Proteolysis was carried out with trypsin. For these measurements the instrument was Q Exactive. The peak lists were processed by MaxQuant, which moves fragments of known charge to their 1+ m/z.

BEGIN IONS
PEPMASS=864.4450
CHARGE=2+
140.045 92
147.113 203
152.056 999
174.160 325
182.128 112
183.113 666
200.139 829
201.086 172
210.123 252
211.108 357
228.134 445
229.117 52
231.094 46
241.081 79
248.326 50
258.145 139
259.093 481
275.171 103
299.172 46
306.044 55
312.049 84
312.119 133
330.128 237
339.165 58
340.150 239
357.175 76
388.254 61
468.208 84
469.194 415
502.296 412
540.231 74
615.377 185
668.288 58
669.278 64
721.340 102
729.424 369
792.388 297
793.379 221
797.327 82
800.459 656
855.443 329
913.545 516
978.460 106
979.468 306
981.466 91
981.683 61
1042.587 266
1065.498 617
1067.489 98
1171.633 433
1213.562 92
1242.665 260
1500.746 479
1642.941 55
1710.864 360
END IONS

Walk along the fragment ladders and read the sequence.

The 2+ precursor at m/z 864.4450 corresponds to a neutral mass of 1726.875 Da.

Beginning at water plus a proton (19.018), read the y ions from the C-terminus:
y1 147.113: +128.095 = K
y2 275.171: +128.058 = Q
y3 388.254: +113.083 = L/I
y4 502.296: +114.042 = N
y5 615.377: +113.081 = L/I
y6 729.424: +114.047 = N
y7 800.459: +71.035 = A
y8 913.545: +113.086 = L/I
y9 1042.587: +129.042 = E
y10 1171.633: +129.046 = E
y11 1242.665: +71.032 = A
y13 1500.746: +258.081 = a mass that would fit E + E
MH+ - last y ion: 227.14 = maybe A + R, or L/I + N, or Q + V; order not shown

b ions, from the N-terminus, starting at a proton (1.007):
b2 228.134: +227.127 = maybe A + R, or L/I + N, or Q + V; order not shown
b3 357.175: +129.041 = E

Joining the ladders at b 357.175 and y 1242.665: 129.05 = E

Sequence with mass gaps: [227.127]EEAEELANLNLQK. L stands for leucine or isoleucine, which have the same mass.

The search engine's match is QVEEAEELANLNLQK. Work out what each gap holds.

227.127 Da is QV, whose residues add up to 227.127.
Its calculated mass is 1726.874 Da, and the precursor gives 1726.875.

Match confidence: 0.99
Assignments: a2 (200.139), y7 (800.459), y8 (913.545), internal-EE (259.093), y13 (1500.746), b2 (228.134), y10 (1171.633), b4-NH3 (469.194), y4 (502.296), y6 (729.424), b2-NH3 (211.108), prec-H2O^2 (855.443), y9 (1042.587), y11 (1242.665), b2-H2O (210.123), b3-NH3 (340.150), internal-EEA (330.128), y1 (147.113), y5 (615.377), internal-EA (201.086), y2-NH3 (258.145), internal-EEA-H2O (312.119), y2 (275.171), b4-H2O (468.208), b7-H2O (797.327), internal-EE-H2O (241.081), b3 (357.175), b5-NH3 (540.231), b6-NH3 (669.278), y3 (388.254), b3-H2O (339.165), b6-H2O (668.288), internal-VE (229.117), internal-LAN (299.172)